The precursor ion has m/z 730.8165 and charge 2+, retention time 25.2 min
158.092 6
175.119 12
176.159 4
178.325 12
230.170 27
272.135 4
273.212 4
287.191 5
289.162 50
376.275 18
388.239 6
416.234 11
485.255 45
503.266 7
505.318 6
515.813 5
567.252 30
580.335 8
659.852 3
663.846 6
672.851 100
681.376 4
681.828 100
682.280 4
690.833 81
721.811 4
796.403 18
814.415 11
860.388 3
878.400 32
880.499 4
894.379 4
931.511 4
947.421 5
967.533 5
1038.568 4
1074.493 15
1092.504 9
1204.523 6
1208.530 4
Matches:
1) (tmt)-GES(ph)PVDYDGGR, probability 99%
PTMs: a TMT 6/10/11-plex tag on the N-terminus and phosphorylation on S3; Formula: C55[13C]4H91N15[15N]O25P; Error: +0.1 ppm; Share of listed intensity explained: 56%; Protein match: Protein disulfide-isomerase A6 (Pdia6, Q922R8); Position in protein: 246-256; Species: Mus musculus; Residues whose order the peaks leave open: P4-V5, Y7-D8
Labelled peaks: y1 (175.12), y3 (289.16), y5 (567.25), y6 (682.28), y8 (878.40), b1 (287.19), b2 (416.23), b6 (894.38), y1-NH3 (158.09), y3-NH3 (272.14), y8-H2O (860.39), y9-H3PO4 (947.42), b3-H3PO4 (485.26), b5-H3PO4 (681.38), b6-H3PO4 (796.40), b8-H3PO4 (1074.49), a2 (388.24), precursor-H3PO4²⁺ (681.83), precursor-H2O²⁺ (721.81), tag ion (230.17)

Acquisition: organism=Mus musculus. Sample conditions: strain: C57BL/6J; material: quadriceps muscle; extract: TiO2 phosphopeptide enrichment (acetyl-lysine flow-through); sex: male; mixed groups: young, aged, aged + Corylin, pooled reference. Protein cleavage by trypsin. Acquisition instrument: Orbitrap Fusion Lumos.